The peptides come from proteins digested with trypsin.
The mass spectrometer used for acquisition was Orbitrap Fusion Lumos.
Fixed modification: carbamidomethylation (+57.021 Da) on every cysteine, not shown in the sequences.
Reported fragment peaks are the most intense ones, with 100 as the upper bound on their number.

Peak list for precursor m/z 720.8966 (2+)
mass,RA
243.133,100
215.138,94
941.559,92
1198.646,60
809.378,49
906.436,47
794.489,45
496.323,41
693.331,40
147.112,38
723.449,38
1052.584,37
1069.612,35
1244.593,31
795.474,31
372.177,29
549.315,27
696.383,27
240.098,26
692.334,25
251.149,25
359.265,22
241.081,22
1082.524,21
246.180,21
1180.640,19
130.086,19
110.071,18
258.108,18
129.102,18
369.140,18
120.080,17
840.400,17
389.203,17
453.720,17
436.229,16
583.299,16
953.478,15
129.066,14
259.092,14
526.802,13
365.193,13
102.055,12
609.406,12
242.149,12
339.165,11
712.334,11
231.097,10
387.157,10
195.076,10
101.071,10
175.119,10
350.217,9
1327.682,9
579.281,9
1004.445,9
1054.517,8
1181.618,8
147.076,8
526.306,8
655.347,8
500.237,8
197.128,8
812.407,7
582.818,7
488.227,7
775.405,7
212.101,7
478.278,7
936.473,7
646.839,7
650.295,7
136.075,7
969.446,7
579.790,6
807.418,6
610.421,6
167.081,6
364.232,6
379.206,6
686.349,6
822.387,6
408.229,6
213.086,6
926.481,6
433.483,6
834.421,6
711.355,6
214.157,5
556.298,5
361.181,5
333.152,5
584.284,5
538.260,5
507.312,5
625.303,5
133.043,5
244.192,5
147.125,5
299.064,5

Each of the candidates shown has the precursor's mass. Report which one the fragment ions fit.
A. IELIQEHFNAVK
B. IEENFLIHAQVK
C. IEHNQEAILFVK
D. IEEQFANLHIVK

Answer: D

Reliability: firm, 99%
Marked peaks:
101.071  immonium Q
102.055  immonium E
110.071  immonium H
120.080  immonium F
129.102  y1-H2O
130.086  y1-NH3
147.112  y1
215.138  a2
231.097  int. EE-CO
240.098  int. EQ-H2O
241.081  int. EE-H2O
243.133  b2
246.180  y2
251.149  int. LH
258.108  int. EQ
259.092  int. EE
350.217  int. HIV
359.265  y3
364.232  int. LHI
365.193  int. NLH
372.177  b3
436.229  int. ANLH
478.278  int. NLHI
496.323  y4
500.237  b4
526.802  y9-NH3^2+
609.406  y5
655.347  y11-H2O^2+
723.449  y6
794.489  y7
941.559  y8
1052.584  y9-NH3
1069.612  y9
1082.524  b9
1180.640  y10-H2O
1181.618  y10-NH3
1198.646  y10